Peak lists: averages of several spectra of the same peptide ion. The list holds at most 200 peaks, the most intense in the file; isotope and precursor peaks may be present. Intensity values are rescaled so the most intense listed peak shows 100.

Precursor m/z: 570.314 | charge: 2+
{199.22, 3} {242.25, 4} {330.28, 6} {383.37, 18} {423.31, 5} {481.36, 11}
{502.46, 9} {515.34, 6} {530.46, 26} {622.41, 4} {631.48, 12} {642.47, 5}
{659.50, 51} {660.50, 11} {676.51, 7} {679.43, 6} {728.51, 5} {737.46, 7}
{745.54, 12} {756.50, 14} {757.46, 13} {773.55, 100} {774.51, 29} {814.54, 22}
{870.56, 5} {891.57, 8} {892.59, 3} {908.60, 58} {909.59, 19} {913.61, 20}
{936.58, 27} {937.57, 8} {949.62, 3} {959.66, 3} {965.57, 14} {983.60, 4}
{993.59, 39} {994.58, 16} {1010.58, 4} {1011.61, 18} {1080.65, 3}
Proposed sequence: RILFENYGK
Posterior probability: 0.99
Chemical formula: C53H82N14O14
Calculated mass: 1138.6135 Da
Bond coverage: 8 of 8
From protein: Farnesyl pyrophosphate synthase (FPS, P49353)
Position in protein: 281-289
Protein's organism: Zea mays
Fragment ions: 773.55 = b6; 908.60 = a7; 659.50 = b5; 993.59 = b8; 774.51 = b6+i; 936.58 = b7; 530.46 = b4; 383.37 = b3; 994.58 = b8+i; 756.50 = b6-NH3; 965.57 = y8-H2O or a8; 757.46 = y6; 631.48 = a5; 745.54 = a6; 660.50 = b5+i; 481.36 = y4; 502.46 = a4; 937.57 = b7+i; 330.28 = b5(2+); 870.56 = y7; 642.47 = b5-NH3; 242.25 = a2; 983.60 = y8

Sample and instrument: Species sampled: Zea mays. The peptide ions were fragmented by HCD. Fragments were measured at unit resolution, so match them within 0.5 m/z.